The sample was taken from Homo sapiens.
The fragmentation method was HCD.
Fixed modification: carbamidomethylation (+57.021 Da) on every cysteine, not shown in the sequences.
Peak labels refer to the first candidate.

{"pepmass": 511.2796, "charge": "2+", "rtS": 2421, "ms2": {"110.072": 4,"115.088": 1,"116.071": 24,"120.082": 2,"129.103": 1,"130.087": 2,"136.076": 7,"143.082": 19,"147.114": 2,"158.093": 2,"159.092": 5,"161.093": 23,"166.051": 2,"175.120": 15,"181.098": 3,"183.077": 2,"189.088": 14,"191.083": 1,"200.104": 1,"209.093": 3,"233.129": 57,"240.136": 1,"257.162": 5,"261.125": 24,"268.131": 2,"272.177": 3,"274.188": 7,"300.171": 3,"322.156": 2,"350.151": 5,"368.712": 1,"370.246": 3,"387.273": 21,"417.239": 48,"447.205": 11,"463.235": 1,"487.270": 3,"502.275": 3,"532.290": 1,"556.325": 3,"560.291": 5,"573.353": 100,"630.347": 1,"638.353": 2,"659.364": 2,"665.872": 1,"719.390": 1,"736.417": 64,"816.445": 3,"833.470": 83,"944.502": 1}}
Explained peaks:
- y1 +R, 175.120
- y2 +V, 274.188
- y3 +I, 387.273
- y4 +W, 573.353
- y5 +Y, 736.417
- y5(2+), 368.712
- y6 +P, 833.470
- y6(2+), 417.239
- b2 +ST, 189.088
- y1-17, 158.093
- y2-17, 257.162
- y3-17, 370.246
- y4-17, 556.325
- y5-17, 719.390
- y6-17, 816.445
- b3-18, 268.131
- a2, 161.093
- p-18(2+), 502.275
- int. PY-28, 233.129
- int. PY, 261.125
- int. WI-28, 272.177
- int. WI, 300.171
- int. YW-28, 322.156
- int. YW, 350.151
- int. PYW, 447.205
- int. YWI, 463.235
- int. PYWI, 560.291
- imm(Y), 136.076
- imm(W), 159.092
Shortlist: {"STPYWIVR": "confident"}
Calculated mass: 1020.5393 Da; Mass error: +5.3 ppm; Explained intensity: 87%; Protein match: Cathepsin O (CTSO, P43234); Location: 281-288; Stretches of unproven order: S1-T2